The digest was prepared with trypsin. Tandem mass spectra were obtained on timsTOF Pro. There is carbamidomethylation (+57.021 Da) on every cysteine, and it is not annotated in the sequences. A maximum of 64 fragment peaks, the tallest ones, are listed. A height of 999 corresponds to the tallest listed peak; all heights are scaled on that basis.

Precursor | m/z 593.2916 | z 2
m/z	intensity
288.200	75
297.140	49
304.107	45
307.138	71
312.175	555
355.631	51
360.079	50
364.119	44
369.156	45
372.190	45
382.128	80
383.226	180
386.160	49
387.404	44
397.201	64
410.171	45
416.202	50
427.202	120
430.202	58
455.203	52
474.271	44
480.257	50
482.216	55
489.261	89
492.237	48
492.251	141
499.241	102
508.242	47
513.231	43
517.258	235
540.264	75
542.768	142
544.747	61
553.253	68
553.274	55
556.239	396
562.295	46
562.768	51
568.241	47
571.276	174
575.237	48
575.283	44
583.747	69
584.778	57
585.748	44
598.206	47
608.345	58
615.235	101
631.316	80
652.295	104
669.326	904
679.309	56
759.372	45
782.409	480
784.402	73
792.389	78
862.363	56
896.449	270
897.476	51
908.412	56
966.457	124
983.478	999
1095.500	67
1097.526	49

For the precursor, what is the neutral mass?
Neutral mass: 1184.569 Da; formula: (m/z − 1.00728) × 2.

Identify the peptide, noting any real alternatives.
TTSNLIEDHR (0.99)

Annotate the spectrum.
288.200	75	n/a
297.140	49	n/a
304.107	45	n/a
307.138	71	n/a
312.175	555	y2
355.631	51	n/a
360.079	50	n/a
364.119	44	n/a
369.156	45	n/a
372.190	45	n/a
382.128	80	n/a
383.226	180	n/a
386.160	49	b4-H2O
387.404	44	n/a
397.201	64	n/a
410.171	45	y3-NH3
416.202	50	n/a
427.202	120	y3
430.202	58	n/a
455.203	52	n/a
474.271	44	n/a
480.257	50	n/a
482.216	55	n/a
489.261	89	a5
492.237	48	n/a
492.251	141	n/a
499.241	102	n/a
508.242	47	n/a
513.231	43	n/a
517.258	235	b5
540.264	75	n/a
542.768	142	y9++
544.747	61	n/a
553.253	68	n/a
553.274	55	n/a
556.239	396	y4
562.295	46	n/a
562.768	51	n/a
568.241	47	n/a
571.276	174	n/a
575.237	48	n/a
575.283	44	n/a
583.747	69	n/a
584.778	57	precursor-NH3++
585.748	44	n/a
598.206	47	n/a
608.345	58	n/a
615.235	101	n/a
631.316	80	n/a
652.295	104	y5-NH3
669.326	904	y5
679.309	56	n/a
759.372	45	n/a
782.409	480	y6
784.402	73	n/a
792.389	78	n/a
862.363	56	n/a
896.449	270	y7
897.476	51	n/a
908.412	56	n/a
966.457	124	y8-NH3
983.478	999	y8
1095.500	67	n/a
1097.526	49	n/a

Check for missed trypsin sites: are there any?
No missed sites.

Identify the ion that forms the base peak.
For m/z 983.478, the assignment is y8: the last 8 residues (SNLIEDHR), charge 1+.

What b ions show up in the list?
b5.